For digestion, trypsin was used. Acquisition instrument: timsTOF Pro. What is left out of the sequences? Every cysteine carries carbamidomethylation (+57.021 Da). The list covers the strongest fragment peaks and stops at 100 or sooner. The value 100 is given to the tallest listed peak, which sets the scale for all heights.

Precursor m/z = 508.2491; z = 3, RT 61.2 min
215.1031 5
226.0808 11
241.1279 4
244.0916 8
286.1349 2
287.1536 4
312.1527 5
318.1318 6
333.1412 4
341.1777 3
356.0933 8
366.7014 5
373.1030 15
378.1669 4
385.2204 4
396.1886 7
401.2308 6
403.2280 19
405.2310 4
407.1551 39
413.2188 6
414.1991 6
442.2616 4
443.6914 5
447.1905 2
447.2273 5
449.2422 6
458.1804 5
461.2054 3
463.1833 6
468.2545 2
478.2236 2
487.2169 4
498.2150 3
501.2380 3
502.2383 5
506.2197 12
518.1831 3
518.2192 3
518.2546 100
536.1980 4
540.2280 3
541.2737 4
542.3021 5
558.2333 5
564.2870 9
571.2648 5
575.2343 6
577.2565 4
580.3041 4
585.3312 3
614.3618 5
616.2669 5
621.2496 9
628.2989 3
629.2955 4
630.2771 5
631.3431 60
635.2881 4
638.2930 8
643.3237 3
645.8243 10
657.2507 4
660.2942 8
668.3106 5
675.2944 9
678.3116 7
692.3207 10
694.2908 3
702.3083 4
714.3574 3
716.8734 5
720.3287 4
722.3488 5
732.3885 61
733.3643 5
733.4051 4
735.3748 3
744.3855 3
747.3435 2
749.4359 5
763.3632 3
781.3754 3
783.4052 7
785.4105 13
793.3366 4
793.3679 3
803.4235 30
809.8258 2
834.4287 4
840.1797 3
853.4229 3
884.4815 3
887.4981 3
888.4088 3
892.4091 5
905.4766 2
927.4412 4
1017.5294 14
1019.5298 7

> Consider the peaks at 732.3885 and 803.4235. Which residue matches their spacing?
The observed gap, 71.0350, agrees with the residue mass of alanine (A), 71.0371.

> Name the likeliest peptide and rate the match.
DVYQDVATIDVER (confidence 0.99)

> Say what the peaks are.
b2+ (215.10); int QD (244.09); y6++ (366.70); b3+ (378.17); y3-H2O+ (385.22); y3+ (403.23); int YQD (407.16); int QDVA (414.20); y4-NH3+ (501.24); parent-H2O+++ (502.24); b4+ (506.22); y4+ (518.25); y10-H2O++ (564.29); b5+ (621.25); y5+ (631.34); y11-H2O++ (645.82); b6-H2O+ (702.31); b6+ (720.33); y6+ (732.39); y7-H2O+ (785.41); y7+ (803.42); y8-H2O+ (884.48); b8+ (892.41); y9+ (1017.53)

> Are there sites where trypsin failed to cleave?
None.

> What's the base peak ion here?
At m/z 518.2546 the ion is y4+, which denotes the last 4 residues (DVER), charge 1+.